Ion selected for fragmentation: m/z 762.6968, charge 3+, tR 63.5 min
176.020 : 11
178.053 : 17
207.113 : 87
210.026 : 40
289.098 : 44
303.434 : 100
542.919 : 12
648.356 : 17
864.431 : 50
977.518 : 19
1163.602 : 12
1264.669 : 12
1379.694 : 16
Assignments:
  648.356 y5
  864.431 y7
  977.518 y8
  1264.669 y11
  1379.694 y12
  207.113 a2
  289.098 internal C[Carbamidomethyl]GA
Call: SFC[Carbamidomethyl]GAVDGLDTSVLSEMQNKK (90%)
Modified residues: carbamidomethylation on C3
Elemental formula: C95H156N26O35S2
Monoisotopic mass: 2285.0668 Da
Precursor mass error: +0.8 ppm
Matched intensity: 56%
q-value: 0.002
Precursor neutral mass: 2285.069 Da

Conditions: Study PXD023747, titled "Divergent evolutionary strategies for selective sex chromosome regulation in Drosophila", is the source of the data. Sample origin: Drosophila virilis. Conditions of this sample: treatment: FLAG-only control pull-down; extract: anti-FLAG affinity purification, on-bead tryptic digest. Cleavage enzyme: trypsin. Instrument used: Q Exactive HF. Fragmentation used: HCD.